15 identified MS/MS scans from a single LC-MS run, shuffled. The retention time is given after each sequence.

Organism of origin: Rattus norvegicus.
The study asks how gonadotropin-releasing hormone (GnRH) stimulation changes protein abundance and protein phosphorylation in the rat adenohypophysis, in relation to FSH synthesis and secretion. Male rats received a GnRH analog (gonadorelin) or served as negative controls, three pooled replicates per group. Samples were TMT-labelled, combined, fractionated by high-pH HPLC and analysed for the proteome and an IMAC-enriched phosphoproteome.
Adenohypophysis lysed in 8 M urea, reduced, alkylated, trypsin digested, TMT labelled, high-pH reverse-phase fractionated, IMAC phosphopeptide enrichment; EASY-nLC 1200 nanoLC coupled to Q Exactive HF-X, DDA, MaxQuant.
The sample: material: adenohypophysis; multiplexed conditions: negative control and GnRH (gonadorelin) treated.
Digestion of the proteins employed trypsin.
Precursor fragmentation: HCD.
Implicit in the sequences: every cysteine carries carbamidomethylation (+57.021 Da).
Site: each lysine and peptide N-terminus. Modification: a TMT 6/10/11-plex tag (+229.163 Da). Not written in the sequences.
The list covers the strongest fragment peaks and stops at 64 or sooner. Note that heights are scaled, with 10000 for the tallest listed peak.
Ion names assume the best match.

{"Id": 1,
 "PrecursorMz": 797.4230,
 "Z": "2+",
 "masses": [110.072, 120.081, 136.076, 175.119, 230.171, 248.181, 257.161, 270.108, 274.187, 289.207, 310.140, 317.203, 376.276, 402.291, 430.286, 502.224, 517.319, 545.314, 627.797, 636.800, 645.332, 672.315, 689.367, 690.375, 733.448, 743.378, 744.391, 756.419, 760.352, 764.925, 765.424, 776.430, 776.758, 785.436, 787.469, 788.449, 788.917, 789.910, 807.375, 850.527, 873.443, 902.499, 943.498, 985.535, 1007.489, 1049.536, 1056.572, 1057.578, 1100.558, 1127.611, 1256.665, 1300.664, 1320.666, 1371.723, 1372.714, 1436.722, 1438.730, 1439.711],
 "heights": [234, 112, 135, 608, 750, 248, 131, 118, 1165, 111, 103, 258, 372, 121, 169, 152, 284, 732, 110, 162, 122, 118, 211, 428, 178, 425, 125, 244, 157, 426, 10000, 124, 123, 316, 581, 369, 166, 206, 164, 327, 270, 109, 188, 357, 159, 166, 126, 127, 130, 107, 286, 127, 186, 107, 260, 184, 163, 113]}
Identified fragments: 175.12 = y1, 274.19 = y2, 787.47 = y7, 902.50 = y8, 1049.54 = y9, 317.20 = b1, 430.29 = b2, 545.31 = b3, 807.38 = b5, 1007.49 = b7, 1320.67 = b10, 257.16 = y2-NH3, 985.54 = y9-CH4SO, 1100.56 = y10-CH4SO, 743.38 = b5-CH4SO, 943.50 = b7-CH4SO, 1056.57 = b8-CH4SO, 1127.61 = b9-CH4SO, 1256.67 = b10-CH4SO, 289.21 = a1, 402.29 = a2, 517.32 = a3, 765.42 = parent-CH4SO++, 788.92 = parent-NH3++, 230.17 = intact tag, 1057.58 = b8-CH4SO isotope
Proposed peptides: {"SLDM[+15.9949]DSIIAEVR": "high"}
RT (min): 42.0

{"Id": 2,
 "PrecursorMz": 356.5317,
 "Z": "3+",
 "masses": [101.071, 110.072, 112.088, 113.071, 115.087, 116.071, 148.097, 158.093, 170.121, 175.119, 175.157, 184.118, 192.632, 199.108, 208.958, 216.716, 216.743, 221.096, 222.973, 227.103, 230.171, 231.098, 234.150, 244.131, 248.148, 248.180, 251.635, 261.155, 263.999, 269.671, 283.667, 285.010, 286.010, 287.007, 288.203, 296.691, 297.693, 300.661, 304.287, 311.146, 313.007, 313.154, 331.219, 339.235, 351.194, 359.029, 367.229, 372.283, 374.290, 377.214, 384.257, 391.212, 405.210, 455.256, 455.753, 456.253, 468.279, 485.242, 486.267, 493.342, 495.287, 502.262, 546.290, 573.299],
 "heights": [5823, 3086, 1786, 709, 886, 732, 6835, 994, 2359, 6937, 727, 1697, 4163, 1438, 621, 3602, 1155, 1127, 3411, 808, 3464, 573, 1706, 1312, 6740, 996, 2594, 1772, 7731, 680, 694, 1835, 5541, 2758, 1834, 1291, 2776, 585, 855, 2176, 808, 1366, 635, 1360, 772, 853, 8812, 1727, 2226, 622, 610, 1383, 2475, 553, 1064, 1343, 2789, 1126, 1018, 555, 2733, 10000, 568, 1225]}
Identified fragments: 175.12 = y1, 405.21 = y3, 502.26 = y4, 251.64 = y4++, 573.30 = y5, 367.23 = b1, 184.12 = b1++, 495.29 = b2, 248.15 = b2++, 283.67 = b3++, 158.09 = y1-NH3, 339.24 = a1, 101.07 = immonium Q, 110.07 = immonium H, 112.09 = immonium R-NH3, 230.17 = intact tag
Proposed peptides: {"HQAPTER": "fairly high"}
RT (min): 5.1

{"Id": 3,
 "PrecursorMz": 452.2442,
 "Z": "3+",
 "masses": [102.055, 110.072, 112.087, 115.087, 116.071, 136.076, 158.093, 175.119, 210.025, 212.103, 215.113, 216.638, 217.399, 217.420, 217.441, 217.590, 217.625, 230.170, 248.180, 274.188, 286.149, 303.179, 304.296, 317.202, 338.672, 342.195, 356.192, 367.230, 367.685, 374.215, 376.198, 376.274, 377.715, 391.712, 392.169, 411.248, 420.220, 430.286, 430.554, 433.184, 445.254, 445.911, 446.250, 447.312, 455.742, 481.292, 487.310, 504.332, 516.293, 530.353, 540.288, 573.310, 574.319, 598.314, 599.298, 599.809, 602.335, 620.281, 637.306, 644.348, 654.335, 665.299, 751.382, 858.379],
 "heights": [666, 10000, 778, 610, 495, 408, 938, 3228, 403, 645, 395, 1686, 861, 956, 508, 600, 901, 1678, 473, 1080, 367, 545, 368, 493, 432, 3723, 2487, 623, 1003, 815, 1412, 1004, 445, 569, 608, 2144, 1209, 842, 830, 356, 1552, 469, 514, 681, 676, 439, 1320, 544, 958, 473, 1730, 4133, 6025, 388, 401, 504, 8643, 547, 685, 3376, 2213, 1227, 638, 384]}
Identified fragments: 175.12 = y1, 303.18 = y3, 374.22 = y4, 445.25 = y5, 516.29 = y6, 573.31 = y7, 644.35 = y8, 574.32 = b3, 356.19 = b4++, 391.71 = b5++, 420.22 = b6++, 455.74 = b7++, 158.09 = y1-NH3, 215.11 = y2-NH3, 286.15 = y3-NH3, 110.07 = immonium H, 112.09 = immonium R-NH3, 230.17 = intact tag
Proposed peptides: {"TWGHAGAAAAGR": "high"}
RT (min): 14.7

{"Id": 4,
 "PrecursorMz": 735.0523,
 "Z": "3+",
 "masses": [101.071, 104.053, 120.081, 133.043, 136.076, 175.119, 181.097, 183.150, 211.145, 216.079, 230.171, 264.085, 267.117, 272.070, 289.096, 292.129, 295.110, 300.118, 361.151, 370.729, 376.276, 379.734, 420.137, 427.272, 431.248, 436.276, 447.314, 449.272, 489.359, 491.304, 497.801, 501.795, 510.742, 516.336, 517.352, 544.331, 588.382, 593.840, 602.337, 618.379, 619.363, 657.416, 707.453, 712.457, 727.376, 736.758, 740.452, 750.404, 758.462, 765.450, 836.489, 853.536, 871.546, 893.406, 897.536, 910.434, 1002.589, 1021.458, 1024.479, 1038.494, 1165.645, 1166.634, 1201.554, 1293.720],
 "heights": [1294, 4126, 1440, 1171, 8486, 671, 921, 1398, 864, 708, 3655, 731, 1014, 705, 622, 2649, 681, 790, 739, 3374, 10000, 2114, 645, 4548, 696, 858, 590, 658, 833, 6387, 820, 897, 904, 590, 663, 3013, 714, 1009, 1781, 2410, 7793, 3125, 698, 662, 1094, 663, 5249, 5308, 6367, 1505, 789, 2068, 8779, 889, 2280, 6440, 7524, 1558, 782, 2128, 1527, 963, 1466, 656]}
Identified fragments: 376.28 = y1, 491.30 = y2, 619.36 = y3, 750.40 = y4, 910.43 = y5, 1038.49 = y6, 1201.55 = y7, 431.25 = b2, 544.33 = b3, 657.42 = b4, 758.46 = b5, 871.55 = b6, 1002.59 = b7, 1165.65 = b8, 1293.72 = b9, 602.34 = y3-NH3, 893.41 = y5-NH3, 1021.46 = y6-NH3, 510.74 = y6-H2O++, 740.45 = b5-H2O, 853.54 = b6-H2O, 516.34 = a3, 267.12 = int(MY-CO), 289.10 = int(QC), 292.13 = int(YQ), 295.11 = int(MY), 420.14 = int(QCM), 101.07 = immonium Q, 104.05 = immonium M, 133.04 = immonium C(cam), 136.08 = immonium Y, 230.17 = intact tag
Proposed peptides: {"SNILTLMYQCMQDK": "high"}
RT (min): 52.7

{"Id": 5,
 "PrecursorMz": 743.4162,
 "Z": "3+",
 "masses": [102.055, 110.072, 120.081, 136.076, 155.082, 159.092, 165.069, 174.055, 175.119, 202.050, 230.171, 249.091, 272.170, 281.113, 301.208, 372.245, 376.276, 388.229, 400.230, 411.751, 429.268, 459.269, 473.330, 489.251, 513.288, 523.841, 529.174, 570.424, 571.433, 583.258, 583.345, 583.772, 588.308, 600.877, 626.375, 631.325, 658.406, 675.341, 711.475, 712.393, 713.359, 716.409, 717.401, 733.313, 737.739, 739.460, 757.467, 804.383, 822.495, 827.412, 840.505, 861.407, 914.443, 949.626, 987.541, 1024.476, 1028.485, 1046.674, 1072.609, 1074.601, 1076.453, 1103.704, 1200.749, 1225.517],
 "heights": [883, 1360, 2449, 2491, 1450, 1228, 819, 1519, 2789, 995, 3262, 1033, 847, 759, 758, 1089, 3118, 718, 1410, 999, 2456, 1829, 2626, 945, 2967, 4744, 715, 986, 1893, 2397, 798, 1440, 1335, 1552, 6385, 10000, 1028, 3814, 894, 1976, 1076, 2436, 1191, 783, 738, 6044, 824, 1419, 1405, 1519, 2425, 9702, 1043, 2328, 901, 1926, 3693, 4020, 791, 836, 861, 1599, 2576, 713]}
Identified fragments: 175.12 = y1, 272.17 = y2, 400.23 = y4, 949.63 = y9, 1046.67 = y10, 523.84 = y10++, 1103.70 = y11, 1200.75 = y12, 600.88 = y12++, 301.21 = b1, 372.25 = b2, 429.27 = b3, 583.35 = b5, 827.41 = b7, 914.44 = b8, 1028.49 = b9, 737.74 = parent-NH3+++, 102.06 = immonium E, 230.17 = intact tag
Proposed peptides: {"AAGPGEDSNPGPPLLLLGAPR": "high"}
RT (min): 48.5

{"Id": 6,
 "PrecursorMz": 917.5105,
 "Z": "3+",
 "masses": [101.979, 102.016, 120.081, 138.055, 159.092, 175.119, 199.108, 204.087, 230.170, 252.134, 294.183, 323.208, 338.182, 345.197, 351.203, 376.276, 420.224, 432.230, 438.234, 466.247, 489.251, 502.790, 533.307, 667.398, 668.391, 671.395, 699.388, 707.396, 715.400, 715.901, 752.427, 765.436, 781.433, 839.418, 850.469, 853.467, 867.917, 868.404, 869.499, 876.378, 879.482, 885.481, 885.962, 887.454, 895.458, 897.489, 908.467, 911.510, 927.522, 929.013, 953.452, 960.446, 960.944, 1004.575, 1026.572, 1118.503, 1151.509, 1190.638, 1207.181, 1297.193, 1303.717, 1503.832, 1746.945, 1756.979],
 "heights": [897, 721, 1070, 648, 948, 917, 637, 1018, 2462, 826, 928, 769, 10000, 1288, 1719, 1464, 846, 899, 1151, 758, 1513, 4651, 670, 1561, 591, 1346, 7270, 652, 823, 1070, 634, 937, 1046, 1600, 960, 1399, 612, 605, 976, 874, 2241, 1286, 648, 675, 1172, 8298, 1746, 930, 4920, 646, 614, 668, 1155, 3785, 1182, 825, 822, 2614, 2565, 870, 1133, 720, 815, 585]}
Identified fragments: 175.12 = y1, 338.18 = y2, 1004.58 = y6, 502.79 = y6++, 1190.64 = y8, 1303.72 = y9, 1503.83 = y11, 752.43 = y11++, 1756.98 = y14, 927.52 = y15++, 1026.57 = y17++, 345.20 = b1, 432.23 = b2, 489.25 = b3, 699.39 = b5, 897.49 = b7, 1746.95 = b16, 1207.18 = b20++, 879.48 = b7-H2O, 671.40 = a5, 869.50 = a7, 911.51 = parent-H2O+++, 199.11 = int(PT), 252.13 = int(PPG), 351.20 = int(PPGV), 438.23 = int(PPGVS), 667.40 = int(PPKD), 230.17 = intact tag
Proposed peptides: {"DSGPLPTPPGVSLLGEPPKDYR": "high"}
RT (min): 46.9

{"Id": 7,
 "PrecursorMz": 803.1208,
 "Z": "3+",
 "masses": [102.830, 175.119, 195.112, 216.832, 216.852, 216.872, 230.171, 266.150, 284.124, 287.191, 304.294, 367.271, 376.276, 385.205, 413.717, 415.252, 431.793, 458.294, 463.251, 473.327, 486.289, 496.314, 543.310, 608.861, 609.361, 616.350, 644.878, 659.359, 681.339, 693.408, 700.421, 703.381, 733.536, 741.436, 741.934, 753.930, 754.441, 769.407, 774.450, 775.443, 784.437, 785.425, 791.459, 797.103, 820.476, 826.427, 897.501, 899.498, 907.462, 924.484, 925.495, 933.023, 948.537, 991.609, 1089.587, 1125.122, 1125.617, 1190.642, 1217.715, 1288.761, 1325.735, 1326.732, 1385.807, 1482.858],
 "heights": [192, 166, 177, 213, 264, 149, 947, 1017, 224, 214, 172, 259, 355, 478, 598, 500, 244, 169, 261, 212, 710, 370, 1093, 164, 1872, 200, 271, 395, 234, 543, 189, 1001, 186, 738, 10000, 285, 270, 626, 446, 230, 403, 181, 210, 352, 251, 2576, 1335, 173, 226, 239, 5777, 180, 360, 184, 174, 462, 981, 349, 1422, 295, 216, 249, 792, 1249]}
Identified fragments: 376.28 = y1, 733.54 = y2, 367.27 = y2++, 431.79 = y3++, 496.31 = y4++, 1217.72 = y6, 609.36 = y6++, 1288.76 = y7, 644.88 = y7++, 1385.81 = y8, 693.41 = y8++, 1482.86 = y9, 741.93 = y9++, 791.46 = y10++, 933.02 = y13++, 287.19 = b1, 415.25 = b2, 486.29 = b3, 543.31 = b4, 769.41 = b6, 826.43 = b7, 925.50 = b8, 1190.64 = b11, 458.29 = a3, 897.50 = a8, 195.11 = int(PP), 266.15 = int(PPA), 284.12 = int(GPE), 616.35 = int(EEK), 230.17 = intact tag
Proposed peptides: {"GQAGPEGVPPAPEEEKK": "high"}
RT (min): 25.3

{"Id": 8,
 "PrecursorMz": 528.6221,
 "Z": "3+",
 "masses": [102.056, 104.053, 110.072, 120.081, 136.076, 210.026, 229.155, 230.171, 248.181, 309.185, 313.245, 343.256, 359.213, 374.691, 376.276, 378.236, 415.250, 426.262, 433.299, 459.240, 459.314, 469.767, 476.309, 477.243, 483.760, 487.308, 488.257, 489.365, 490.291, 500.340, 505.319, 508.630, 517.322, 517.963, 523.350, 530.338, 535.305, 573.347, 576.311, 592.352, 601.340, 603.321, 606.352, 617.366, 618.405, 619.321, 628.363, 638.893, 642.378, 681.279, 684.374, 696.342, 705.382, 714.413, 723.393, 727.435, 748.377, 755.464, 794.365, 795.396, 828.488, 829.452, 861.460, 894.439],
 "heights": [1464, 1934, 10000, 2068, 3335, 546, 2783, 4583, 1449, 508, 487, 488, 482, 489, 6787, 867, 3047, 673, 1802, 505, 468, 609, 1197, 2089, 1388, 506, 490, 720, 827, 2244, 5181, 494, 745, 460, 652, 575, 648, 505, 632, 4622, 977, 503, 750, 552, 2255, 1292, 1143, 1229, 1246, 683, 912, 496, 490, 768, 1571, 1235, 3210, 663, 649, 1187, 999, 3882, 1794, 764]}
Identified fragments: 376.28 = y1, 505.32 = y2, 592.35 = y3, 723.39 = y4, 343.26 = b1, 490.29 = b2, 748.38 = b4, 861.46 = b5, 487.31 = y2-H2O, 705.38 = y4-H2O, 684.37 = b4-CH4SO, 102.06 = immonium E, 104.05 = immonium M, 230.17 = intact tag
Proposed peptides: {"LM[+15.9949]EEIMSEK": "high"}
RT (min): 39.3

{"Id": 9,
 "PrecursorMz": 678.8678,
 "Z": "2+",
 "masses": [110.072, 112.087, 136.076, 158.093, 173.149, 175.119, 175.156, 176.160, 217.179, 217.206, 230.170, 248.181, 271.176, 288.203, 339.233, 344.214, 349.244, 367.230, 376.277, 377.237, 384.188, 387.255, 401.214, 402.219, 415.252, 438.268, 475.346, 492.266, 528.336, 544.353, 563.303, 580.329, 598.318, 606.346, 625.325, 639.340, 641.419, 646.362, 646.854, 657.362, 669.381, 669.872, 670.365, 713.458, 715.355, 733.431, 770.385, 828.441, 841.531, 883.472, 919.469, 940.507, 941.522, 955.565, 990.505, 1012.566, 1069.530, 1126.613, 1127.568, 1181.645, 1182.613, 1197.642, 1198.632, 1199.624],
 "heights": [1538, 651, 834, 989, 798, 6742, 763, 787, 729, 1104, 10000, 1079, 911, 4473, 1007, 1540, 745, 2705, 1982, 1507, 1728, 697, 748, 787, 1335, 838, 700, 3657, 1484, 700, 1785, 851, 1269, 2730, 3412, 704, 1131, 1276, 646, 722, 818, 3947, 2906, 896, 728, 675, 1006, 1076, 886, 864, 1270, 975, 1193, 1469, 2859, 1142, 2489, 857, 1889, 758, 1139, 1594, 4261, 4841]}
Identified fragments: 175.12 = y1, 288.20 = y2, 919.47 = y8, 990.51 = y9, 367.23 = b1, 438.27 = b2, 639.34 = b4, 770.39 = b5, 883.47 = b6, 1069.53 = b8, 1182.61 = b9, 158.09 = y1-NH3, 271.18 = y2-NH3, 339.23 = a1, 110.07 = immonium H, 112.09 = immonium R-NH3, 230.17 = intact tag
Proposed peptides: {"HASNMLGELR": "high"}
RT (min): 24.7

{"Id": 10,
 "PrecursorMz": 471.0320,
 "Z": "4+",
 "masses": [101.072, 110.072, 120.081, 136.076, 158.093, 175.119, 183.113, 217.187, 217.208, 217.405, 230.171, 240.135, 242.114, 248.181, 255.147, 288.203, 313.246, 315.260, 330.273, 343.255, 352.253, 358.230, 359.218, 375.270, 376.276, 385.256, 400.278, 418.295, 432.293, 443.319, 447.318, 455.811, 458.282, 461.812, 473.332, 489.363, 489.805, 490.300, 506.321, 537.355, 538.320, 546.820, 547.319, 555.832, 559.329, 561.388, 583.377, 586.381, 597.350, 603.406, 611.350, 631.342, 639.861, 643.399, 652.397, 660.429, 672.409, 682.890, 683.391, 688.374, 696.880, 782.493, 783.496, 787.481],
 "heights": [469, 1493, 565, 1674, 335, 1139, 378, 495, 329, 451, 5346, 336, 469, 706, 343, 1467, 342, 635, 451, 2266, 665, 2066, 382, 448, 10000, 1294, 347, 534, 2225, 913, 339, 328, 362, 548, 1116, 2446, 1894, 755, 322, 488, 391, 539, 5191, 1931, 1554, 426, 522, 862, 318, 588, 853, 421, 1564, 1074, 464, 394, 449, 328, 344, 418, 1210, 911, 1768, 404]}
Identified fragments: 376.28 = y1, 489.36 = y2, 603.41 = y3, 660.43 = y4, 343.26 = b1, 506.32 = b2, 432.29 = b3++, 489.81 = b4++, 547.32 = b5++, 611.35 = b6++, 639.86 = b7++, 696.88 = b8++, 586.38 = y3-NH3, 643.40 = y4-NH3, 538.32 = b5-H2O++, 631.34 = b7-NH3++, 688.37 = b8-NH3++, 315.26 = a1, 101.07 = immonium Q, 136.08 = immonium Y, 230.17 = intact tag
Proposed peptides: {"LYKDDQGNLK": "high"}
RT (min): 28.8

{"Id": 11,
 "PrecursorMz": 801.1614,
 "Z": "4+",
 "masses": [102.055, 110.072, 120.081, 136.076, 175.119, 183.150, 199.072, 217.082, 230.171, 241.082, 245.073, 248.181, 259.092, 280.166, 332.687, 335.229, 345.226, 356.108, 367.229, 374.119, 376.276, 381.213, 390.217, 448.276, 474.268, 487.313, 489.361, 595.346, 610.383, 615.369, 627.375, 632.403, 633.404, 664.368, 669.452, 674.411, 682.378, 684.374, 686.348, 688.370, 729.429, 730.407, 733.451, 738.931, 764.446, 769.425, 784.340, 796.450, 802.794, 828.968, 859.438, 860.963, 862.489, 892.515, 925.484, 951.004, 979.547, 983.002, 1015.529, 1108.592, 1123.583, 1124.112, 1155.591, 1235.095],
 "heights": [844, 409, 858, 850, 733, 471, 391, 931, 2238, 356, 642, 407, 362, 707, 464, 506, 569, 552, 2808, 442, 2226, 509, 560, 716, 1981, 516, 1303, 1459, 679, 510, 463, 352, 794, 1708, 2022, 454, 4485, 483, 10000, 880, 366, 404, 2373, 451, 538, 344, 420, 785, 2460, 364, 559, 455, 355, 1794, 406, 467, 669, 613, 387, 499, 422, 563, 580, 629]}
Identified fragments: 376.28 = y1, 489.36 = y2, 733.45 = y4, 367.23 = y4++, 862.49 = y5, 610.38 = y6++, 674.41 = y7++, 738.93 = y8++, 796.45 = y9++, 860.96 = y10++, 925.48 = y11++, 983.00 = y12++, 448.28 = b2, 595.35 = b3, 682.38 = b4, 892.52 = b6, 979.55 = b7, 1108.59 = b8, 1235.10 = b17++, 669.45 = y4-CH4SO, 335.23 = y4-CH4SO++, 764.45 = y9-CH4SO++, 828.97 = y10-CH4SO++, 951.00 = y12-CH4SO++, 664.37 = b4-H2O, 199.07 = int(SE-H2O), 217.08 = int(SE), 241.08 = int(EE-H2O), 259.09 = int(EE), 356.11 = int(EED-H2O), 374.12 = int(EED), 487.31 = int(KE), 615.37 = int(EQK), 102.06 = immonium E, 120.08 = immonium F, 230.17 = intact tag
Proposed peptides: {"FAFSPLSEEDEEDEQKEPM[+15.9949]LK": "high"}
RT (min): 46.4

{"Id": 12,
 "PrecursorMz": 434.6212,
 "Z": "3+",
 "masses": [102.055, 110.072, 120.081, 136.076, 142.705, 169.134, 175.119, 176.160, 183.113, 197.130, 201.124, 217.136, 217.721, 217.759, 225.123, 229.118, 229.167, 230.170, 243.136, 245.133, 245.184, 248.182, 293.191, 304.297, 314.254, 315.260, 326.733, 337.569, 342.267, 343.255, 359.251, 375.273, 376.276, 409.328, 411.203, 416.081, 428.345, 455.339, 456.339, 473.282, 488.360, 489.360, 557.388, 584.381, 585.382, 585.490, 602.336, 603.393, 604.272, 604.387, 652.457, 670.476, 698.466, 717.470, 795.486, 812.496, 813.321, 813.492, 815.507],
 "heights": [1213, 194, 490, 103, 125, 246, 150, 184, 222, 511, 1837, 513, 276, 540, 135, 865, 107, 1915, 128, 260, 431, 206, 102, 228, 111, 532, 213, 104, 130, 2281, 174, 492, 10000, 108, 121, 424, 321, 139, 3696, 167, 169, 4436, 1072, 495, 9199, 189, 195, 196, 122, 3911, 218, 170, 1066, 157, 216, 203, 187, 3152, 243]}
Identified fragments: 376.28 = y1, 489.36 = y2, 245.18 = y2++, 604.39 = y3, 717.47 = y4, 343.26 = b1, 456.34 = b2, 585.38 = b3, 698.47 = b4, 813.49 = b5, 359.25 = y1-NH3, 795.49 = b5-H2O, 315.26 = a1, 428.35 = a2, 557.39 = a3, 670.48 = a4, 201.12 = int(ID-CO), 225.12 = int(LE-H2O), 229.12 = int(ID), 243.14 = int(LE), 102.06 = immonium E, 230.17 = intact tag
Proposed peptides: {"LLEIDLK": "high"}
RT (min): 48.5

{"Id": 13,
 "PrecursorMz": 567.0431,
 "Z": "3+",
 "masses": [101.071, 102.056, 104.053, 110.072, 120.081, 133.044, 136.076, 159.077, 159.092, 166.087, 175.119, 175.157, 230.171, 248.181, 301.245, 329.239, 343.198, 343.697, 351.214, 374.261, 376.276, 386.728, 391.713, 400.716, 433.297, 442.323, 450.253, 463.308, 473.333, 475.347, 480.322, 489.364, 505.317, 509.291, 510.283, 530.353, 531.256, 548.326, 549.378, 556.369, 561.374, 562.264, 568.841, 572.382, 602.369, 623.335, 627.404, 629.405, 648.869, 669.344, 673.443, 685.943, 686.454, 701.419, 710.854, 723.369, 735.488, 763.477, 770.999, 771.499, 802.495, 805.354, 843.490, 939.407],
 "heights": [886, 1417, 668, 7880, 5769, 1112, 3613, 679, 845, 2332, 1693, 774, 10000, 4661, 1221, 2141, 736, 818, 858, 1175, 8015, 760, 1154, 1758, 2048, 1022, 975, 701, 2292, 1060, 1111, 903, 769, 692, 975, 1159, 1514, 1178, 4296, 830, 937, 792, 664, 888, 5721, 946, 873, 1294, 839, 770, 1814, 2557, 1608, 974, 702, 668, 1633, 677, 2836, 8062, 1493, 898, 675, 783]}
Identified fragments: 376.28 = y1, 505.32 = y2, 602.37 = y3, 480.32 = y4++, 572.38 = y6++, 629.41 = y7++, 685.94 = y8++, 329.24 = b1, 442.32 = b2, 556.37 = b3, 627.40 = b4, 549.38 = b6++, 301.25 = a1, 561.37 = parent-NH3+++, 102.06 = immonium E, 230.17 = intact tag
Proposed peptides: {"VLNALKPEK": "high"}
RT (min): 38.4

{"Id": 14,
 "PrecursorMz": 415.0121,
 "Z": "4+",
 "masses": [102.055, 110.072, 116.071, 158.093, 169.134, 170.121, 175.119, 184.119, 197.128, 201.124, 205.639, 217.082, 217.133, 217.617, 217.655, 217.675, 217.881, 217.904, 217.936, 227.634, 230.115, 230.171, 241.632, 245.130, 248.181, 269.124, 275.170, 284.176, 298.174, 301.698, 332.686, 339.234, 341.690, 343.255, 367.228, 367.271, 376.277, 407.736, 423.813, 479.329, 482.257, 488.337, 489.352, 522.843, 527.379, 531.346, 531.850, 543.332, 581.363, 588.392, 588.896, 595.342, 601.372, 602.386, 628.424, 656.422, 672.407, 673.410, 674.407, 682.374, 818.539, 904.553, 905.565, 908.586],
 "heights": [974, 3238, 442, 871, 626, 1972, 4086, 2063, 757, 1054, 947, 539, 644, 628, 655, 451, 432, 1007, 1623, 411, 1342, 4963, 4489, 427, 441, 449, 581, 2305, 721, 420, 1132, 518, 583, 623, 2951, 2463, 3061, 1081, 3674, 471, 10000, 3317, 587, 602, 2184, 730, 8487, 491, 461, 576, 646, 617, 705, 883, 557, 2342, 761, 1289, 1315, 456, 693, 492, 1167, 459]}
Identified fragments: 376.28 = y1, 367.27 = y2++, 423.81 = y3++, 488.34 = y4++, 531.85 = y5++, 588.39 = y6++, 367.23 = b1, 184.12 = b1++, 482.26 = b2, 241.63 = b2++, 595.34 = b3, 298.17 = b3++, 682.37 = b4, 341.69 = b4++, 479.33 = y4-H2O++, 522.84 = y5-H2O++, 332.69 = b4-H2O++, 339.23 = a1, 201.12 = int(LS), 217.08 = int(SE), 102.06 = immonium E, 110.07 = immonium H, 230.17 = intact tag, 588.90 = y6++ isotope
Proposed peptides: {"HDLSELKK": "high"}
RT (min): 25.0

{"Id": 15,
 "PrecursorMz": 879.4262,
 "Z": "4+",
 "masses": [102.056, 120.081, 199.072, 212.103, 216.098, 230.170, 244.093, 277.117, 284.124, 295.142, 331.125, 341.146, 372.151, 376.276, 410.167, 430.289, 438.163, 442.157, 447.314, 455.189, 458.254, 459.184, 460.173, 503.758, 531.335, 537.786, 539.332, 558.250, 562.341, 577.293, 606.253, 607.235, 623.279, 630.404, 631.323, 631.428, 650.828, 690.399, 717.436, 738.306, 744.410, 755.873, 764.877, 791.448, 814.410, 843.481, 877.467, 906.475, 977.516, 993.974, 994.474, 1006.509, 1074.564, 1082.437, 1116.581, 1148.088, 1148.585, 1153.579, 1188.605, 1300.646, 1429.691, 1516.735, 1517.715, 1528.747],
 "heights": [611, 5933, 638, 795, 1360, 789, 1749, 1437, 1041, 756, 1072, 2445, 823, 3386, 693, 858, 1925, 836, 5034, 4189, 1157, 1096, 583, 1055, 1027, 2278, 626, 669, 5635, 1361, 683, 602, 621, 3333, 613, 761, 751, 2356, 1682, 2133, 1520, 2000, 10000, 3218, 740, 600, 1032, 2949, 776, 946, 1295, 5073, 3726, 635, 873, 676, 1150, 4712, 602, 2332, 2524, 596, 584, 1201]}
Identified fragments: 376.28 = y1, 447.31 = y2, 562.34 = y3, 690.40 = y4, 791.45 = y5, 906.48 = y6, 977.52 = y7, 1074.56 = y8, 537.79 = y8++, 1188.61 = y9, 1528.75 = y13, 764.88 = y13++, 814.41 = y14++, 430.29 = b2, 531.34 = b3, 630.40 = b4, 717.44 = b5, 877.47 = b6, 1006.51 = b7, 1153.58 = b8, 1300.65 = b9, 1429.69 = b10, 1516.74 = b11, 755.87 = y13-H2O++, 212.10 = int(NP), 216.10 = int(SQ), 244.09 = int(QD), 277.12 = int(EF), 284.12 = int(PAD), 295.14 = int(FF), 331.13 = int(SQD), 341.15 = int(ENP), 372.15 = int(QDQ), 455.19 = int(PGGEN), 459.18 = int(SQDQ), 102.06 = immonium E, 120.08 = immonium F, 230.17 = intact tag
Proposed peptides: {"TVTVSCEFFESQDQVPGGENPADTQDAK": "high"}
RT (min): 45.4